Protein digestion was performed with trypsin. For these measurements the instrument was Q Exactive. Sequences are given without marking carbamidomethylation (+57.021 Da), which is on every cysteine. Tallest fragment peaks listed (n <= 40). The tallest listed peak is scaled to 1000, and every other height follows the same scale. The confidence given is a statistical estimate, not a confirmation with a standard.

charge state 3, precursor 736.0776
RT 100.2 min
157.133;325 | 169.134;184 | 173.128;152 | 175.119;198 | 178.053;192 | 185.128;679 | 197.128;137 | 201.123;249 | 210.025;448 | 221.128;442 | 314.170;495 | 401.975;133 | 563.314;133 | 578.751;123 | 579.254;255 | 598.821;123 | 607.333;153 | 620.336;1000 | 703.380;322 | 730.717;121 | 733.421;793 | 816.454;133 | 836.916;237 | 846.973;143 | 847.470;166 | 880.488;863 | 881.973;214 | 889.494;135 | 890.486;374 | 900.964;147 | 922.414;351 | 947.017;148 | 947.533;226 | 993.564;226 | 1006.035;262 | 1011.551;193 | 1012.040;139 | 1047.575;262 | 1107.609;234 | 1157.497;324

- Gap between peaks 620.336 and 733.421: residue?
  The step is 113.085; leucine or isoleucine (L/I) has residue mass 113.084 and matches it.

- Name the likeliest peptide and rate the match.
  LAELSKSNKQNLFLGSLTSR (prob. 99%)

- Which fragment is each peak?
  620.34 is y_6+, 880.49 is y_8+, 733.42 is y_7+, 185.13 is b_2+, 314.17 is b_3+, 890.49 is y_16++, 157.13 is a_2+, 201.12 is internal LS, 1107.61 is y_10+, 993.56 is y_9+, 881.97 is y_16-NH3++, 175.12 is y_1+, 1011.55 is y_18++, 847.47 is y_15++ isotope, 607.33 is b_11++, 173.13 is internal LS-CO, 846.97 is y_15++, 563.31 is y_5+, 598.82 is b_11-NH3++

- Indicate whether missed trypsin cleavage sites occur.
  2 in total, after K6 and K9.

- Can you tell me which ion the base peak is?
  That peak, m/z 620.336, is y_6+: the last 6 residues (GSLTSR), charge 1+.

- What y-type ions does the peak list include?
  y1, y5, y6, y7, y8, y9, y10, y15, y16 and y18.